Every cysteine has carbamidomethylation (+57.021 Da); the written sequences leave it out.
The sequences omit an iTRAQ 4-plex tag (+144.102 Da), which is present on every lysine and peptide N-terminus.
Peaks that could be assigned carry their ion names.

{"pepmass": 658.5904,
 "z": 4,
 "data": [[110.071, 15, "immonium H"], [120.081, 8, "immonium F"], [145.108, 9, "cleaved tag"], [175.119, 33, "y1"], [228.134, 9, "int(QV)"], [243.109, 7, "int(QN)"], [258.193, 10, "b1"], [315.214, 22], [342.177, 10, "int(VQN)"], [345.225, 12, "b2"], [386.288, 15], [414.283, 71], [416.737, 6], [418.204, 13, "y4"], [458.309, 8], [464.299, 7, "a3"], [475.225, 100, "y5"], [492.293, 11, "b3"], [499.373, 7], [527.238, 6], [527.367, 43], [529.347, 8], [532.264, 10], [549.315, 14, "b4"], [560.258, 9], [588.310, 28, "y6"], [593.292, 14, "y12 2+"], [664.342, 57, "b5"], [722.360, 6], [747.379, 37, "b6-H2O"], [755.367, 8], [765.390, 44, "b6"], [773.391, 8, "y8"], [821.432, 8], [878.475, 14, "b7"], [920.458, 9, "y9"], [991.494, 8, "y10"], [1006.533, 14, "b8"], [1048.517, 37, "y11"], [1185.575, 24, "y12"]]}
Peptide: LSFGDTLQVQNVHGAFNALGGADR - very high
Modifications: only the fixed ones
Chemical formula: C112[13C]3H179N34[15N]O36
Calculated mass: 2630.3323 Da
Intensity explained: 71%
Bonds covered: 17 of 23
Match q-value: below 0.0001
From protein: Endoplasmic reticulum-Golgi intermediate compartment protein 1 (Ergic1, Q9DC16)
Protein positions: 153-176
Species: Mus musculus
Neutral mass: 2630.332 Da
Order not shown by the fragments: V9-V12, N17-A18, G21-D23

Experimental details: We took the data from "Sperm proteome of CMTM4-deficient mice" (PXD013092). Sampled organism(s): Mus musculus. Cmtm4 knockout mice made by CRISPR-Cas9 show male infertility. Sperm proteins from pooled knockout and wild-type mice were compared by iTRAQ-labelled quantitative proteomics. Enzyme: trypsin. The mass spectrometer used for acquisition was Q Exactive.